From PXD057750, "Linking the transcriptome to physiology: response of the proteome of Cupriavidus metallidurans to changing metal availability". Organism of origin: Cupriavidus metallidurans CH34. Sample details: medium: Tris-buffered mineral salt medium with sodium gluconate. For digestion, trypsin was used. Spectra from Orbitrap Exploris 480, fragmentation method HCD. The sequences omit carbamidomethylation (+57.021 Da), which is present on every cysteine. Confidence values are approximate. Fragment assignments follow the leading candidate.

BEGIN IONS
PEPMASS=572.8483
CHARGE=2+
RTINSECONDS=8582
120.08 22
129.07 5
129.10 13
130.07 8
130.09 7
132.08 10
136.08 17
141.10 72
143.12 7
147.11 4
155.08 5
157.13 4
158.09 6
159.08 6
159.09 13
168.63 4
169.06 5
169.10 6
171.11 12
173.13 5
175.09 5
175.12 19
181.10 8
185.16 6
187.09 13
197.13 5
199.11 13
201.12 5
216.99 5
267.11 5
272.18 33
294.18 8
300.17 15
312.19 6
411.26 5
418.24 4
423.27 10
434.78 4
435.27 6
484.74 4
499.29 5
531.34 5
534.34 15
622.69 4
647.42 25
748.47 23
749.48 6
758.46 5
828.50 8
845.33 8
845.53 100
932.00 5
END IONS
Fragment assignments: 120.08: imm(F) | 158.09: y1-NH3 | 159.09: imm(W) | 171.11: PT-CO internal | 175.12: y1 | 181.10: PT-H2O internal | 199.11: PT internal | 272.18: a2 | 294.18: PTL-H2O internal | 300.17: b2 | 312.19: PTL internal | 411.26: PTLV internal | 423.27: y7++ | 435.27: y3 | 534.34: y4 | 647.42: y5 | 748.47: y6 | 828.50: y7-NH3 | 845.53: y7
Proposed peptides:
1) LWPTLVFLR (0.99)
Modified residues: none
Theoretical neutral mass: 1143.6805 Da
Error: +1.4 ppm
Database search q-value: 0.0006
Measured neutral mass: 1143.682 Da